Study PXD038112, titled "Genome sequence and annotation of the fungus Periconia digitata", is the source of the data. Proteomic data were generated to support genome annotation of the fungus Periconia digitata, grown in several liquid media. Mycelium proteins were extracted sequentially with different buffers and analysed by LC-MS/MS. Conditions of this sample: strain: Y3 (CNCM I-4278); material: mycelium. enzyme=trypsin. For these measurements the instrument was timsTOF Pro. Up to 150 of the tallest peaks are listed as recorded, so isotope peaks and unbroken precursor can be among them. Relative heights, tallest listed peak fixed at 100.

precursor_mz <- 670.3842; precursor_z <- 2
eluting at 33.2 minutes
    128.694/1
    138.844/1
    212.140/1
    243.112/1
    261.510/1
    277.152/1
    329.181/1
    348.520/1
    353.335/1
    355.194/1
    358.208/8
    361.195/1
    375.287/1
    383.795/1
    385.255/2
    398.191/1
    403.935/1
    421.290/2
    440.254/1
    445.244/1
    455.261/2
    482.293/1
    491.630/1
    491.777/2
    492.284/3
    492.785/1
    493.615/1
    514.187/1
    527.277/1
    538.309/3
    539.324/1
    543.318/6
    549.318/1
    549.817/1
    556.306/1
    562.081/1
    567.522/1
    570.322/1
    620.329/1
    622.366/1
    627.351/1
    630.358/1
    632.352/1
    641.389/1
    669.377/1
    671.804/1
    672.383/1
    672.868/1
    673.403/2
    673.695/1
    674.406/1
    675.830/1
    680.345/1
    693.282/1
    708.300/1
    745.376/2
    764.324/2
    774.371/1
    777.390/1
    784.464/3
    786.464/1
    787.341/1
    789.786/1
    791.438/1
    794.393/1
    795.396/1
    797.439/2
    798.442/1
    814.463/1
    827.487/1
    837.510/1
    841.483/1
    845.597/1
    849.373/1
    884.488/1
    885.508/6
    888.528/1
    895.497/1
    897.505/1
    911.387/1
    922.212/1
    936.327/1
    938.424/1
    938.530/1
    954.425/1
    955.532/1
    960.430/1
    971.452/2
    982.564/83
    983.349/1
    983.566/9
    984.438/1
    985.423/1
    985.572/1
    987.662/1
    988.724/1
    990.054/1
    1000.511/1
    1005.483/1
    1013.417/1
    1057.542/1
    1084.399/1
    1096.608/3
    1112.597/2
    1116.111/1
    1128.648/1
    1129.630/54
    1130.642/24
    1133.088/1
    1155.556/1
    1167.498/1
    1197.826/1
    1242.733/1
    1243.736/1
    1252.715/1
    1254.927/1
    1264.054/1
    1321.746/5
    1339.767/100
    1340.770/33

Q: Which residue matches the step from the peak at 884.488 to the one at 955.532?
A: Taking the difference yields 71.044, in agreement with alanine (A), residue mass 71.037.

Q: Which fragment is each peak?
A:
| m/z | ion |
|---|---|
| 385.255 | y3 +PLR |
| 543.318 | y5 +SA |
| 784.464 | y7 +IQ |
| 885.508 | y8 +T |
| 982.564 | y9 +P |
| 491.777 | y9++ |
| 1129.630 | y10 +F |
| 1242.733 | y11 +L |
| 358.208 | b3 +PLF |
| 455.261 | b4 +P |
| 556.306 | b5 +T |
| 797.439 | b7 +IQ |
| 884.488 | b8 +S |
| 955.532 | b9 +A |
| 1112.597 | y10-NH3 |
| 538.309 | b5-H2O |
| 1339.767 | parent |
| 329.181 | internal-IQS |
| 527.277 | internal-PTIQS |
| 798.442 | b7 iso1 |
| 983.566 | y9 iso1 |
| 1130.642 | y10 iso1 |
| 1243.736 | y11 iso1 |
| 1340.770 | parent iso1 |

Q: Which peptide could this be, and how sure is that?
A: PLFPTIQSAPLR
Estimated probability: 0.99
Other possibilities: none in contention

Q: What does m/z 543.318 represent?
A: At m/z 543.318 the ion is y5, which denotes the last 5 residues (SAPLR), charge 1+.

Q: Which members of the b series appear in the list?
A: b3, b4, b5, b7, b8 and b9.

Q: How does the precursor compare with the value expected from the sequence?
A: Theory gives m/z 670.3903; the error is then -9.0 ppm.

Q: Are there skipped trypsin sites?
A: None were missed.